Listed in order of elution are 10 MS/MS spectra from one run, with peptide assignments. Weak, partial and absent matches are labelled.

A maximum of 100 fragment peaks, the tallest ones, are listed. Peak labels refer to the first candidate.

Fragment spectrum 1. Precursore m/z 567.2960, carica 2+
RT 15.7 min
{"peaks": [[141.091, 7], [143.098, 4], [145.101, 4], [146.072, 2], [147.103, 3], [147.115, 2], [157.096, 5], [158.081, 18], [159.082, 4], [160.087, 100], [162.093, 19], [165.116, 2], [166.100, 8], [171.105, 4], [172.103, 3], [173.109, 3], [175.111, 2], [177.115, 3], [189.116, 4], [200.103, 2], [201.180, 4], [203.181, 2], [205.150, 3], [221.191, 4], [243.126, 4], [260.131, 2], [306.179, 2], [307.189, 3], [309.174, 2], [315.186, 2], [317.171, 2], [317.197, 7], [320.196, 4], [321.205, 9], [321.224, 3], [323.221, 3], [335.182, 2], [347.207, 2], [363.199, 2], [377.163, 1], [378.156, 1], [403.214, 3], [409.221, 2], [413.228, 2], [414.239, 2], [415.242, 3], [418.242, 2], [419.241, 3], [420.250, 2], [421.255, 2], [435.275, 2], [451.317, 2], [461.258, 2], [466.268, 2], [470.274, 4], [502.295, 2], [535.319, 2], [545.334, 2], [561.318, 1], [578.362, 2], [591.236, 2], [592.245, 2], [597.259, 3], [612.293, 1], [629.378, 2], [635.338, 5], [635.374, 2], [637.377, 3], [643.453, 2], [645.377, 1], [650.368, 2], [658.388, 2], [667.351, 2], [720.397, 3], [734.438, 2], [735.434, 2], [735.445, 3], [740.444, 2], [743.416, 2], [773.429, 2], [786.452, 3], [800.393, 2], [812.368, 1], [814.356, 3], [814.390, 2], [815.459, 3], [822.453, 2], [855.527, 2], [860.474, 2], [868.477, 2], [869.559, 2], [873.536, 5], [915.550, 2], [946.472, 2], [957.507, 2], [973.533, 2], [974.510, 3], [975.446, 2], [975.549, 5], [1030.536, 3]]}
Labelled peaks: -
Assignment: no reliable match
Precursor neutral mass: 1132.577 Da

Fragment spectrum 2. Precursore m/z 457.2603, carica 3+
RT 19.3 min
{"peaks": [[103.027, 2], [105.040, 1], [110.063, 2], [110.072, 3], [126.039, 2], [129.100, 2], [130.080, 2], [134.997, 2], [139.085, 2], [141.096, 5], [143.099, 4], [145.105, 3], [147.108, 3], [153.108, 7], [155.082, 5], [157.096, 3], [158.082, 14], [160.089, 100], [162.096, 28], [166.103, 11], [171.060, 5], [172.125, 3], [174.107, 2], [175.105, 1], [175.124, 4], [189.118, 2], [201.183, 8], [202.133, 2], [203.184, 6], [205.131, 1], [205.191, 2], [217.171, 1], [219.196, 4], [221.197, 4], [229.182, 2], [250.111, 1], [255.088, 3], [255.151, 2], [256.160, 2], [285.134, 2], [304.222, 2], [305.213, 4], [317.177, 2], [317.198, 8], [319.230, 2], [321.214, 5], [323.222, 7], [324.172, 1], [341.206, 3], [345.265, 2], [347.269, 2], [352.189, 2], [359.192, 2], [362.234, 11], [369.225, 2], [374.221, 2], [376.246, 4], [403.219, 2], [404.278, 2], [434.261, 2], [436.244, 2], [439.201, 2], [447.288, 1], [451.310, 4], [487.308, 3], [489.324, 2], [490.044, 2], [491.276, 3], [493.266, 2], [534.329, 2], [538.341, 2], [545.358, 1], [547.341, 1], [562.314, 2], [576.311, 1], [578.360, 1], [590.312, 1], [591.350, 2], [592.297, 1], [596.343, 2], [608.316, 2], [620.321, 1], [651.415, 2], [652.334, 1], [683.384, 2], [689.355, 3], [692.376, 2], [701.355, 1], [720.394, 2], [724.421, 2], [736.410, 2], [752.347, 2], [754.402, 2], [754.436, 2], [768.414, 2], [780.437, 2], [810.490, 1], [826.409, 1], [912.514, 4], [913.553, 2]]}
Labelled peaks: -
Assignment: unidentified
Precursor neutral mass: 1368.759 Da

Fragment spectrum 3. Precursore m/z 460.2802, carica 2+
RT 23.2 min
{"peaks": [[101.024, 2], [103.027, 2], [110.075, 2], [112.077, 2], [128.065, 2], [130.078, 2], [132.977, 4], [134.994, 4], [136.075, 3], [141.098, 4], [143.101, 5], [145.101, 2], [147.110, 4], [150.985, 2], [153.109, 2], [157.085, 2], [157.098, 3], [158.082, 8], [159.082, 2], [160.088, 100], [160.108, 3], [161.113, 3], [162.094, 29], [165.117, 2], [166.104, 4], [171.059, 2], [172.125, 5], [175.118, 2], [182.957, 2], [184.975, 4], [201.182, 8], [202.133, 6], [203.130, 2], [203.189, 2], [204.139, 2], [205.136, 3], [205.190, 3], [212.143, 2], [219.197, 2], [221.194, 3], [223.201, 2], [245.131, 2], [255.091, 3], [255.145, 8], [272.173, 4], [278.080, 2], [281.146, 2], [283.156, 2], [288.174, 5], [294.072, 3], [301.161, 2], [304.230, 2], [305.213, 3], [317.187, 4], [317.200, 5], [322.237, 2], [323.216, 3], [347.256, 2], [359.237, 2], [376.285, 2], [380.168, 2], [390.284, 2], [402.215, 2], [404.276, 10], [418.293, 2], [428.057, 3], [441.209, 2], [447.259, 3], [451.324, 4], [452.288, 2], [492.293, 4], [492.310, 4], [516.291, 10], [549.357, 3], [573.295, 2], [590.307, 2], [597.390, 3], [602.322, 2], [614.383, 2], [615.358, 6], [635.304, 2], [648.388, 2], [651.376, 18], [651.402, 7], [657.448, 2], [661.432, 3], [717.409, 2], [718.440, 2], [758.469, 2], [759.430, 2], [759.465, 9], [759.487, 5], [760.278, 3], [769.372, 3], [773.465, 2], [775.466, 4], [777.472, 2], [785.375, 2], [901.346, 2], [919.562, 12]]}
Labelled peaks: -
Assignment: not identified
Precursor neutral mass: 918.546 Da

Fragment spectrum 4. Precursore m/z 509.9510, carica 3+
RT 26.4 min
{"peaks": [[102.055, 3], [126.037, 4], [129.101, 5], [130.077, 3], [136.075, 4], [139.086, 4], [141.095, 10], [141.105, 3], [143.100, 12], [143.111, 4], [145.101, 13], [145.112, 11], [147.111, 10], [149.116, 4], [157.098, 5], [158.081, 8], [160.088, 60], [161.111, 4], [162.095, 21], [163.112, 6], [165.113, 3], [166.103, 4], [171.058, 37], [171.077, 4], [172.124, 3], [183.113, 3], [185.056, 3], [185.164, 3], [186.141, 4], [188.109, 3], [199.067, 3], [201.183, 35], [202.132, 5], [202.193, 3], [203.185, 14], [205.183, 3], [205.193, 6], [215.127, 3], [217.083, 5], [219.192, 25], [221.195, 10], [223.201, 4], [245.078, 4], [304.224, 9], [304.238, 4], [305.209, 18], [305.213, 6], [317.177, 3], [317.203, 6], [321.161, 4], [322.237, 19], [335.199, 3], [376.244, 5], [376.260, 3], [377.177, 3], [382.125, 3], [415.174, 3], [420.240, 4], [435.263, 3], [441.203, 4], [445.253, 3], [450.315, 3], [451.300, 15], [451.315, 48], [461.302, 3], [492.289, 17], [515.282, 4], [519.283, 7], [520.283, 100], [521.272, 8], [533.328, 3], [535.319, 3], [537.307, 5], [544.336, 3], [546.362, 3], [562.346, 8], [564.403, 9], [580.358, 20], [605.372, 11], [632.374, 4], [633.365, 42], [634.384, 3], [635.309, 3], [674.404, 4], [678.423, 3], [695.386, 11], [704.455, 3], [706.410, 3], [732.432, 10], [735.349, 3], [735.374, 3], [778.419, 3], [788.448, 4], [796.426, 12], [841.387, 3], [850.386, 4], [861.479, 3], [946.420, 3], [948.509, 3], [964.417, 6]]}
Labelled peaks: -
Assignment: none found
Precursor neutral mass: 1526.831 Da

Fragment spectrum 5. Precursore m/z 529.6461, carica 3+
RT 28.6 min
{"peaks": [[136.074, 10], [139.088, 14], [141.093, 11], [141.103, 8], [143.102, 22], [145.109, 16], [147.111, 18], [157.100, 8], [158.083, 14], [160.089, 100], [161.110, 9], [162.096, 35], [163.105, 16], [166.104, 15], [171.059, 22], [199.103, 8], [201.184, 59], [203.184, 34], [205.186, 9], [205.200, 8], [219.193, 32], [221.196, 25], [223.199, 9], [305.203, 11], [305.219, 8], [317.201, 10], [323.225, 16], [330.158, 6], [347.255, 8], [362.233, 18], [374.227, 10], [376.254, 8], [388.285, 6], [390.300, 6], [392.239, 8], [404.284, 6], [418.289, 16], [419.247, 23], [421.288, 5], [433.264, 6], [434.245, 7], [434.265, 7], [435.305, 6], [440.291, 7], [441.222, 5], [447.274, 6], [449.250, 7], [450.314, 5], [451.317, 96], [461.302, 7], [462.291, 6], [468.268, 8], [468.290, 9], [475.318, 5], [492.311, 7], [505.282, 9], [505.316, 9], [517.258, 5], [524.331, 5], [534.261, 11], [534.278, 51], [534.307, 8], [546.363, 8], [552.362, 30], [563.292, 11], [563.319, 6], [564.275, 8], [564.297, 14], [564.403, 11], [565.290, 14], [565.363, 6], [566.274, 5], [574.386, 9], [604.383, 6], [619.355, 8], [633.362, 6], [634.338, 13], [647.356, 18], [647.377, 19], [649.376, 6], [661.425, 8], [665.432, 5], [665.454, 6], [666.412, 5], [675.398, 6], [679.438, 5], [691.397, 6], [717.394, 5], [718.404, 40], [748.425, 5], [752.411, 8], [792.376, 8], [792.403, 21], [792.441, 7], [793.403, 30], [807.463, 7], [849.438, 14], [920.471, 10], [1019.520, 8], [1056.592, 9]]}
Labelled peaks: -
Assignment: no reliable match
Precursor neutral mass: 1585.916 Da

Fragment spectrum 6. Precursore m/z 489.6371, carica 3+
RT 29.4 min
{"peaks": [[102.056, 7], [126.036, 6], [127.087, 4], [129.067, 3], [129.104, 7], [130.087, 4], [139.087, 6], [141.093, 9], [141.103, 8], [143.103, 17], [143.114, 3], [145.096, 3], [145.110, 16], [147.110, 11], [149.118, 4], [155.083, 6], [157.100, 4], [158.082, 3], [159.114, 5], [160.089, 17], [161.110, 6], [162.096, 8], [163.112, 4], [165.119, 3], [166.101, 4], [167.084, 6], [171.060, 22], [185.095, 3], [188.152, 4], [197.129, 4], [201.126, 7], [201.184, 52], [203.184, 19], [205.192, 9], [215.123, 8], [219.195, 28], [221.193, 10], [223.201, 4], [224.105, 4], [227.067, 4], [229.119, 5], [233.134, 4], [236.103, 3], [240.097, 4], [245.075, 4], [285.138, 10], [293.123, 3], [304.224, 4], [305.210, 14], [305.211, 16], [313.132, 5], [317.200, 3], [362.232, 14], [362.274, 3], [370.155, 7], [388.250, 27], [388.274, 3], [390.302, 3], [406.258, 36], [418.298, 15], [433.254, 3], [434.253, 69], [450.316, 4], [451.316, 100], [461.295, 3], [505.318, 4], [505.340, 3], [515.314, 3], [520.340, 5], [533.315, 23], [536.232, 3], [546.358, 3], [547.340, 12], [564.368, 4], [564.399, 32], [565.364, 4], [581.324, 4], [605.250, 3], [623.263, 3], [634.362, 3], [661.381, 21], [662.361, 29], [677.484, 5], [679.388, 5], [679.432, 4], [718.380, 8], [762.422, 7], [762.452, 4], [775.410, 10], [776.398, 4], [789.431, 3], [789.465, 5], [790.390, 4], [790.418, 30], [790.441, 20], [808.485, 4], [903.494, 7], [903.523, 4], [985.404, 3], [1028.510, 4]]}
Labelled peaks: -
Assignment: unknown
Precursor neutral mass: 1465.889 Da

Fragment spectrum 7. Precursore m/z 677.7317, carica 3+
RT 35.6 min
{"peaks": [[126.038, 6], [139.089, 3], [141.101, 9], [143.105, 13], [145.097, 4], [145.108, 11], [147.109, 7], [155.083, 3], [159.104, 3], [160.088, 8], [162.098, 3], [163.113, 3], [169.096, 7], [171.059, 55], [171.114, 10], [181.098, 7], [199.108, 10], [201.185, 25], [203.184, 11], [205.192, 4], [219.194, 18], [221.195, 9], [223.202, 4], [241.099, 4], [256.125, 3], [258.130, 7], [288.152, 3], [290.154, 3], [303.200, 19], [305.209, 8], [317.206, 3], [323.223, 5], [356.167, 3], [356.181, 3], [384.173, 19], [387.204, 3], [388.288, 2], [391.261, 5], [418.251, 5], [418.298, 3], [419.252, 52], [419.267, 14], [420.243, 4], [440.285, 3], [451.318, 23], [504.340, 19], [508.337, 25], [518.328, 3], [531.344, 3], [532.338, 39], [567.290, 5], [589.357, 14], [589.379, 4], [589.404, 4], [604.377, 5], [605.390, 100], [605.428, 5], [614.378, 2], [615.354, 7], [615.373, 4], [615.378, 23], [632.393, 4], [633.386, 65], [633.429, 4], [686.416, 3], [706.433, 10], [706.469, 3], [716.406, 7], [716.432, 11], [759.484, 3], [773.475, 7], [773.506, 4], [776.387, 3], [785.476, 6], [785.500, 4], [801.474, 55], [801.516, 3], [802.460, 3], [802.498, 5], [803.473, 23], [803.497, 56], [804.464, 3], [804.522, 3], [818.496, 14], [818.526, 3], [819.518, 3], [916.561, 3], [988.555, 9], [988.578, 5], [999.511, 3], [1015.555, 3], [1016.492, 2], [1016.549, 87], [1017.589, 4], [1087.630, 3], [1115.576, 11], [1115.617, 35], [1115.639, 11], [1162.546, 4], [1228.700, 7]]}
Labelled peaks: -
Assignment: no reliable match
Precursor neutral mass: 2030.173 Da

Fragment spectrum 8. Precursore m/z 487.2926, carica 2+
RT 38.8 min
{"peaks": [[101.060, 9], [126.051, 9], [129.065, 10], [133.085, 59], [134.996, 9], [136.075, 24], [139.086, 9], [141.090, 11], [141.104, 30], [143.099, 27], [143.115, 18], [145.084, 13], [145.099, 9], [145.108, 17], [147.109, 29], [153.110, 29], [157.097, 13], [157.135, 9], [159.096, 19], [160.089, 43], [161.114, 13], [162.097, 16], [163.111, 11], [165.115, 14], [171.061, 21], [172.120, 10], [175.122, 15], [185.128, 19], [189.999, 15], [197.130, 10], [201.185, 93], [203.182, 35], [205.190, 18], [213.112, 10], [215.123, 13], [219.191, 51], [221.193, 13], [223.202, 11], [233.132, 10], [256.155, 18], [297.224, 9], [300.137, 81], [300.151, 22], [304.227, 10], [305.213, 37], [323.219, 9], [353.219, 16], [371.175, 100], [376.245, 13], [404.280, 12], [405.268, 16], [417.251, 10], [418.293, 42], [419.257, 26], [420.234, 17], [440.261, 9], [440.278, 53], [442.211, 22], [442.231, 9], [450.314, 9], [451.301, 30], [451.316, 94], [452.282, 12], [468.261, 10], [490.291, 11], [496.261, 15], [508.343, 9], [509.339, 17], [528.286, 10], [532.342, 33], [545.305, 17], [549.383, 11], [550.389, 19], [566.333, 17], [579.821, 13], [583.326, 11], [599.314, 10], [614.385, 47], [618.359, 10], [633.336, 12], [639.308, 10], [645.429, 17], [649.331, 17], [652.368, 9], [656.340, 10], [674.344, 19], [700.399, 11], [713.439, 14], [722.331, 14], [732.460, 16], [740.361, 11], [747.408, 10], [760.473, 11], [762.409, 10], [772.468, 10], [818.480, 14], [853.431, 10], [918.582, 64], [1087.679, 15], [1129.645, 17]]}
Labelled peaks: -
Assignment: unassigned
Precursor neutral mass: 972.571 Da

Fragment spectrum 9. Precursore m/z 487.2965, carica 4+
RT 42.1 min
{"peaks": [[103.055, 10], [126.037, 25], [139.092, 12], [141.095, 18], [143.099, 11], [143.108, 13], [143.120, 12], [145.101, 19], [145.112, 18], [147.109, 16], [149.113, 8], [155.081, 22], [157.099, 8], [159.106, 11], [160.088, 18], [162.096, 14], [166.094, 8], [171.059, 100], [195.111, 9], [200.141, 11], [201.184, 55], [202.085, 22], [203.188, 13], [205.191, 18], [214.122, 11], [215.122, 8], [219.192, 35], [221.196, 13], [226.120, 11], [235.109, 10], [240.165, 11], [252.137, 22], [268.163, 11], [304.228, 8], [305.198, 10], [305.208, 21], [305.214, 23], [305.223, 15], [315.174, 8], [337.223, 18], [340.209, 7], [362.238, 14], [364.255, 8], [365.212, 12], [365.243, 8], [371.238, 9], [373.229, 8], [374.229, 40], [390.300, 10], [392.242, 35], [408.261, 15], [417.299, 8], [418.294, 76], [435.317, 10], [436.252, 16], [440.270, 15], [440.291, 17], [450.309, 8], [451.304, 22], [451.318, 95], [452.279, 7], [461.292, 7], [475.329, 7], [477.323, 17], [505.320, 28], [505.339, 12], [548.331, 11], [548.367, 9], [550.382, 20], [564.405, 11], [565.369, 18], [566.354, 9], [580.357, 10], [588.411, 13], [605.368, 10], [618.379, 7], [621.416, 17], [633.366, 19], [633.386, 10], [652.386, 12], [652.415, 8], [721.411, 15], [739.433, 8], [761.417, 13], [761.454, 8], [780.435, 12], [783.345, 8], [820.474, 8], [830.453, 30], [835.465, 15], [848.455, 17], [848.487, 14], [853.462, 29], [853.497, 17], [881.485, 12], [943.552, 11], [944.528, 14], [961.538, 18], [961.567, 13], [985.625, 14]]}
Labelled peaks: -
Assignment: unidentified
Precursor neutral mass: 1945.157 Da

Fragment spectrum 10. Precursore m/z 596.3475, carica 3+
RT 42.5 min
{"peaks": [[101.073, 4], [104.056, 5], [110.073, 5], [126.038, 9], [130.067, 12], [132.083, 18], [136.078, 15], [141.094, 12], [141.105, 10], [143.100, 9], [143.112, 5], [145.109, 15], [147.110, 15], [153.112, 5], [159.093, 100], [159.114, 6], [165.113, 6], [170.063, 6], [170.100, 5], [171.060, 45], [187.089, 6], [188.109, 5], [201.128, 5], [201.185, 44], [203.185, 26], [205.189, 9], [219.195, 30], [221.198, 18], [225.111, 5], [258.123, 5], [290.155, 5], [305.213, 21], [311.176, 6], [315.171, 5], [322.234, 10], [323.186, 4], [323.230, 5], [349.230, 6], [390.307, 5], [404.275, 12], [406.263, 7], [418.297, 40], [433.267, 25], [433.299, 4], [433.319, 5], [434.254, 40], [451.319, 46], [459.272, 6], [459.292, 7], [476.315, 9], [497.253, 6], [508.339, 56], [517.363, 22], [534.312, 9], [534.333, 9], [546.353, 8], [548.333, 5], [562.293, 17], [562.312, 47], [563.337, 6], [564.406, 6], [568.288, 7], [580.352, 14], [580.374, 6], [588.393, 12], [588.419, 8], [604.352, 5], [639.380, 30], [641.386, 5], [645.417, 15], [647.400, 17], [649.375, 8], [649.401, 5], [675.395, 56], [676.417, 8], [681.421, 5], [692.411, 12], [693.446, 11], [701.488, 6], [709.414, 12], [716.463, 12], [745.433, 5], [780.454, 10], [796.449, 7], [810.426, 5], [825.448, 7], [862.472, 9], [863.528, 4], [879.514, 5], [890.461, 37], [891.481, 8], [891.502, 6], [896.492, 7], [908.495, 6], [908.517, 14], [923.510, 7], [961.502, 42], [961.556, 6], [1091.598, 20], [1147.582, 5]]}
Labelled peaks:
451.319: y1 +K[iTRAQ8plex]
580.352: y2 +E
693.446: y3 +L
879.514: y4 +W
433.267: b1 +[iTRAQ8plex]-Q
709.414: b3 +YL
780.454: b4 +A
908.517: b5 +Q
563.337: y2-NH3
676.417: y3-NH3
891.481: b5-NH3
681.421: a3
136.078: imm(Y)
159.093: imm(W)
305.213: whole tag
Assignment: [iTRAQ8plex]-QYLAQWLEK[iTRAQ8plex]
P(correct): 85%
Monoisotopic mass: 1786.0239 Da; Bond coverage: 7 of 8; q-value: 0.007; Precursor neutral mass: 1786.021 Da; Order taken from the database: Y2-L3

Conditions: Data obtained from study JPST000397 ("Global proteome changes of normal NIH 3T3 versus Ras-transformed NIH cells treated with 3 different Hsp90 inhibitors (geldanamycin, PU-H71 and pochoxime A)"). The material is from Mus musculus. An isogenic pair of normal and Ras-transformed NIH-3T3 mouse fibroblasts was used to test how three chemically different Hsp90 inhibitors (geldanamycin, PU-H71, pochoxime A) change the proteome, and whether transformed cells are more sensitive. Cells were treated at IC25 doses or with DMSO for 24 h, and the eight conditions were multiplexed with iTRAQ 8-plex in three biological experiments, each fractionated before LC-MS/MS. Sample conditions: material: cultured fibroblast cells; time: 24 h treatment; medium: DMEM with 10% fetal bovine serum; mixed in run: normal NIH-3T3 and Ras-transformed NIH-3T3 cells treated with vehicle (DMSO), geldanamycin, PU-H71 or pochoxime A. The peptides result from digestion with trypsin. Source instrument: TripleTOF 5600.